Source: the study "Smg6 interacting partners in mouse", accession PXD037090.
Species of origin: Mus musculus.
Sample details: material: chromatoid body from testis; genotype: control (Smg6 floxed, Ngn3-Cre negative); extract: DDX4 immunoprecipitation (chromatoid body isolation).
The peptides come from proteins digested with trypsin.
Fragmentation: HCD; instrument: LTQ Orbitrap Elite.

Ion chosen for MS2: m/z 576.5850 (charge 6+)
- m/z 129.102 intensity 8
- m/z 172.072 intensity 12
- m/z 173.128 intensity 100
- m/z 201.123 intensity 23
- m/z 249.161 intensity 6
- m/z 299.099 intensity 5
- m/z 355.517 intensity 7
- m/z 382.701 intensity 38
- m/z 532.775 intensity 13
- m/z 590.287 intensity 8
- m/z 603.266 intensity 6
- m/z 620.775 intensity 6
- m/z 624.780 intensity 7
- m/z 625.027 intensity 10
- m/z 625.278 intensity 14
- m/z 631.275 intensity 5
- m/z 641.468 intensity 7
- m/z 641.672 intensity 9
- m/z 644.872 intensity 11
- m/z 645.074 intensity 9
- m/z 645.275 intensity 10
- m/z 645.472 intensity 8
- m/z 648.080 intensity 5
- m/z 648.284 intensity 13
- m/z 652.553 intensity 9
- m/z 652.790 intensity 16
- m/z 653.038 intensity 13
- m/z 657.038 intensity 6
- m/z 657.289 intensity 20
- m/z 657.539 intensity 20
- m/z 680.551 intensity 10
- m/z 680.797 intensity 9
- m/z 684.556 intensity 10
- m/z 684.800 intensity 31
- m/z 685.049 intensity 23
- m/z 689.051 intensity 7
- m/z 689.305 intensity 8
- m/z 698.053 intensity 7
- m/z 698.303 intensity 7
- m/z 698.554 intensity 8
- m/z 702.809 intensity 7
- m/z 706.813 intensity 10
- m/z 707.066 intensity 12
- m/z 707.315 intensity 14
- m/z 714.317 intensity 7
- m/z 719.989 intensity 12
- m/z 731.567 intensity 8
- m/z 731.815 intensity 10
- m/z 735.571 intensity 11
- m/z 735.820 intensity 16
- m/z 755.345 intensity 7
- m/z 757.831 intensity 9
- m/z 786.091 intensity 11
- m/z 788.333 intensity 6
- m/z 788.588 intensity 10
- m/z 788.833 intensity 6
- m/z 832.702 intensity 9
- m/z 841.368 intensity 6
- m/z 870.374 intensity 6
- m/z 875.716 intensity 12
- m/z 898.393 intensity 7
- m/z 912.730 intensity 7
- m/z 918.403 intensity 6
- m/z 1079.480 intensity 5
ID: SLNGGSDAQESNHPQHNGDSNEDGKDSREASSK - 0.90
Modifications: none
Elemental formula: C133H208N48O61
Precursor error: +0.4 ppm
Share of listed intensity explained: 35%
Bonds covered: 12 of 32
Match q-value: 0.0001
Species: Mus musculus
Observed mass: 3453.466 Da
Order not shown by the fragments: S1-L2, N3-D7, S11-H13, P14-H16, G18-D19, S20-E22, G24-D26, S27-K33
Peak annotations: 129.102 -> y(1)-H2O, 173.128 -> a(2), 201.123 -> b(2), 355.517 -> y(10)+++, 382.701 -> y(7)++, 532.775 -> y(10)++, 590.287 -> y(11)++, 631.275 -> b(7), 719.989 -> y(20)+++, 755.345 -> y(14)++, 832.702 -> y(23)+++, 841.368 -> y(16)++, 875.716 -> y(24)+++, 898.393 -> y(17)++, 918.403 -> y(25)+++, 1079.480 -> y(20)++